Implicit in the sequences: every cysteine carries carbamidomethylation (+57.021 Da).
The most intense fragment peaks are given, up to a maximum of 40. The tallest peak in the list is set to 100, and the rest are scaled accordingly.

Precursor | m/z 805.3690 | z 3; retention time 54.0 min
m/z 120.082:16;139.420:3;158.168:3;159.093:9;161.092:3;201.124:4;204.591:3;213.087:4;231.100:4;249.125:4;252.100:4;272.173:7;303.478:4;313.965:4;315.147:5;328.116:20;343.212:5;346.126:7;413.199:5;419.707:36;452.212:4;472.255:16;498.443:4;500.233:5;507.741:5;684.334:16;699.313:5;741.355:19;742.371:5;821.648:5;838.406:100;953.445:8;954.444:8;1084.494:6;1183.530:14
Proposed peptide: LSPDDIEQWFTEDPGPDEAPR [0.99]
Modified residues: none
Chemical formula: C106H152N26O39
Calculated mass: 2413.0710 Da
Backbone bonds with an ion: 11 of 20
Organism: Homo sapiens
Assigned peaks: y8 at 838.406; y8++ at 419.707; int(PDD) at 328.116; y7 at 741.355; y4 at 472.255; Imm-F at 120.082; y6 at 684.334; y11 at 1183.530; Imm-W at 159.093; y9 isotope at 954.444; y9 at 953.445; int(TED) at 346.126; y2 at 272.173; b9 at 1084.494; y3 at 343.212; int(QW) at 315.147; b4 at 413.199; int(PD) at 213.087; int(TE) at 231.100; int(FT) at 249.125; b2 at 201.124

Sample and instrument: The sample derives from Homo sapiens. MS2 fragmentation method: HCD.